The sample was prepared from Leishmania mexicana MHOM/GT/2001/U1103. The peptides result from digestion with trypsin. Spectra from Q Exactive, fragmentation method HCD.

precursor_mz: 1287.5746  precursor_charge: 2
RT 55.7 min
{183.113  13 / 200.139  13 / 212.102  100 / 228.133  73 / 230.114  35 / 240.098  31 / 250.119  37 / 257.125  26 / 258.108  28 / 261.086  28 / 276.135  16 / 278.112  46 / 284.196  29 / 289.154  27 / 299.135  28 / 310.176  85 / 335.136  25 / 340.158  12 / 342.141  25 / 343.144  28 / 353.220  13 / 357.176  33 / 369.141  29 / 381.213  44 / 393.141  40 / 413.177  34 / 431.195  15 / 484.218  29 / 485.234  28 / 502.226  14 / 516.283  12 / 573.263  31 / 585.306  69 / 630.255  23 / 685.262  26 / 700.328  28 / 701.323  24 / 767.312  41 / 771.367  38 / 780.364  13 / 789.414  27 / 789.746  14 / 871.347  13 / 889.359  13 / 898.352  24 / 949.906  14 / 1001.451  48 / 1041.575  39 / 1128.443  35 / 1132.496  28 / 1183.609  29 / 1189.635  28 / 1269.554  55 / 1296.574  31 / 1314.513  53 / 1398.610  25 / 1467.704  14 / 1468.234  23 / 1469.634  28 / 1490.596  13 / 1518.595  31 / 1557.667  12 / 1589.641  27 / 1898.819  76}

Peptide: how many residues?
A total of 23 residues.

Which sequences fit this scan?
  GLINYDPNMSAEHMTEADGFAYK (prob. 0.99)

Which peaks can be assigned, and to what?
{"276.14": "internal GFA", "284.20": "b3", "310.18": "y2", "343.14": "internal PNM", "381.21": "y3", "393.14": "internal NYD", "585.31": "y5", "630.26": "internal PNMSAE", "700.33": "y6", "771.37": "y7", "949.91": "y17++", "1001.45": "y9", "1132.50": "y10", "1269.55": "y11", "1469.63": "y13", "1898.82": "y17"}

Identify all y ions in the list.
y2, y3, y5, y6, y7, y9, y10, y11, y13 and y17.